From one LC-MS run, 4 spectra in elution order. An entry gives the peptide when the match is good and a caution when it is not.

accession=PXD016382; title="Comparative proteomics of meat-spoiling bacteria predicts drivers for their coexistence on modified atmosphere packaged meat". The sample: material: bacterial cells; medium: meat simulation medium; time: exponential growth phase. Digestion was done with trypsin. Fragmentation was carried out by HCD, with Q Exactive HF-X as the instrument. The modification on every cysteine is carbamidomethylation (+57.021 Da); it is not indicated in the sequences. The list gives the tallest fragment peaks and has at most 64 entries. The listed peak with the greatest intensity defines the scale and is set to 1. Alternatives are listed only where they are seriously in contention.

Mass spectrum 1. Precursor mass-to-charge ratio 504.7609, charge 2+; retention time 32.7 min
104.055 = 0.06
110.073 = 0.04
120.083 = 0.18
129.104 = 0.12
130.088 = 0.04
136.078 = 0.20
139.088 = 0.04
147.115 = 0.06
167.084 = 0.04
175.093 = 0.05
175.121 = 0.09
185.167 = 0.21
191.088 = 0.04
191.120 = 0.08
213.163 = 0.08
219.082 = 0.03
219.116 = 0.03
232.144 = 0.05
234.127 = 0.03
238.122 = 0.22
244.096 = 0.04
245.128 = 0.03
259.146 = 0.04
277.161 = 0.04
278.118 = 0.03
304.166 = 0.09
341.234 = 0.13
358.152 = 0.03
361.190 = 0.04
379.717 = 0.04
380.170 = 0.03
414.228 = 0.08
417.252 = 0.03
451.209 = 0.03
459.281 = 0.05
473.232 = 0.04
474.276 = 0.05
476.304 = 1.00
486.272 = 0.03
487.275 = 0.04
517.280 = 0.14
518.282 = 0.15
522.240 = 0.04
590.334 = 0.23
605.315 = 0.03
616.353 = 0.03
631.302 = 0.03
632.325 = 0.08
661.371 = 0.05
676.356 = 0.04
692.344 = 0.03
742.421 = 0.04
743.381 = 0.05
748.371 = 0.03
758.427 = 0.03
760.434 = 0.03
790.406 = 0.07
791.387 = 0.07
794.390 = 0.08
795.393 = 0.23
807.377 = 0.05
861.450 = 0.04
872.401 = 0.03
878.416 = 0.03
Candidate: M(ox)TETIIER
Certainty: 30%
Other possibilities: none of these - 70%
Explained peaks:
- y1+, 175.121
- y2+, 304.166
- M immonium, 104.055
- y6-NH3+, 743.381
- y6-H2O+, 742.421
- y3+, 417.252
- y6+, 760.434

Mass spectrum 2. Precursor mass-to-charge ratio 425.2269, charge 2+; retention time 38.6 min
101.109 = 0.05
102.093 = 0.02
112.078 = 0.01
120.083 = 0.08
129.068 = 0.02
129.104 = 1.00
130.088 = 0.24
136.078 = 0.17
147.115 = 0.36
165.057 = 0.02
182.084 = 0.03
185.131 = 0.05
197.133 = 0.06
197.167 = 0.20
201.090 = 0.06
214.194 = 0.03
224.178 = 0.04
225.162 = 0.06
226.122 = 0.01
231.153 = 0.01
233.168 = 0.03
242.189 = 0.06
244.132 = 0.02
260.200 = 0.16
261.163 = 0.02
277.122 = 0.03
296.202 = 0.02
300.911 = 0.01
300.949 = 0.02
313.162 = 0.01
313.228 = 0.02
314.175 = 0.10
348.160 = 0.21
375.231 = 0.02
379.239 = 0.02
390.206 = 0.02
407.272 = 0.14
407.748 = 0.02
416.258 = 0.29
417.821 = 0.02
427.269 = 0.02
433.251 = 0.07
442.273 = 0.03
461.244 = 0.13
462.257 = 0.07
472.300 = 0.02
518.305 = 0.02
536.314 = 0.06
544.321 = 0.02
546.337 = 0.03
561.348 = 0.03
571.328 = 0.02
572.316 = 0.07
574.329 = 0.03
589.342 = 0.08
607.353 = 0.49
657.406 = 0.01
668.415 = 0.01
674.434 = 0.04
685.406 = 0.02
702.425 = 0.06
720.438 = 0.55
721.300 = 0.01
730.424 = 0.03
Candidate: no confident match

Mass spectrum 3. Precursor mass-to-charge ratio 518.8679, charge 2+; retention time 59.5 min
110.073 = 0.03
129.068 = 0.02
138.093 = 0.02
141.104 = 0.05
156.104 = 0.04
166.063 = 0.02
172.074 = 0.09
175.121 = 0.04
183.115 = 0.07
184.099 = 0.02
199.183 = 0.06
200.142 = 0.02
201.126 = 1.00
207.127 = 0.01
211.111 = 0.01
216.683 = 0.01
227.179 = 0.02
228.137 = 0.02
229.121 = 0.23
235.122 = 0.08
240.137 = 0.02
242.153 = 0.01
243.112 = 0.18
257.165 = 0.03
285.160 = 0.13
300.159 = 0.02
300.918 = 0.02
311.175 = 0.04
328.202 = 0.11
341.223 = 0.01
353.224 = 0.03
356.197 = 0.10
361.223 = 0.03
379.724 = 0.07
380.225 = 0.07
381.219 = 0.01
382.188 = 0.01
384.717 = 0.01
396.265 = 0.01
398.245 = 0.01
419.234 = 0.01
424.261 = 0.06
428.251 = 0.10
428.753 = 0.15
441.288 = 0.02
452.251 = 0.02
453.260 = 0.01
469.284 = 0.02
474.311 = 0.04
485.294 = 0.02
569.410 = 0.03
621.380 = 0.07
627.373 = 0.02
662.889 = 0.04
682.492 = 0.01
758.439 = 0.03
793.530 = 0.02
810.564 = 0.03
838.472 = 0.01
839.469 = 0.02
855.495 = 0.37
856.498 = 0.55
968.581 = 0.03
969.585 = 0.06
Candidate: IIQLPVLLK
Certainty: 30%
Other possibilities: none of these - 70%
Explained peaks:
- a2+, 199.183
- y5+, 569.410
- b2+, 227.179
- y7-NH3+, 793.530
- y6+, 682.492

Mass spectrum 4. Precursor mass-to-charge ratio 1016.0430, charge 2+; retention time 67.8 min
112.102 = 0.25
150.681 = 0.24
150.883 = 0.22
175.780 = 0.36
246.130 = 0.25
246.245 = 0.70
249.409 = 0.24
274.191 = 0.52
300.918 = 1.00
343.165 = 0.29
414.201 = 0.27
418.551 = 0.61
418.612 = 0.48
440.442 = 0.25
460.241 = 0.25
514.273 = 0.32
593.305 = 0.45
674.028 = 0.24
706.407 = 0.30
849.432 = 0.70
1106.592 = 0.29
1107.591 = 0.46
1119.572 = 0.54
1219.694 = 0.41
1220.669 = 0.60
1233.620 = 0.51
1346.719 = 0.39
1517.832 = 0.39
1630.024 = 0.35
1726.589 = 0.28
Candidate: none found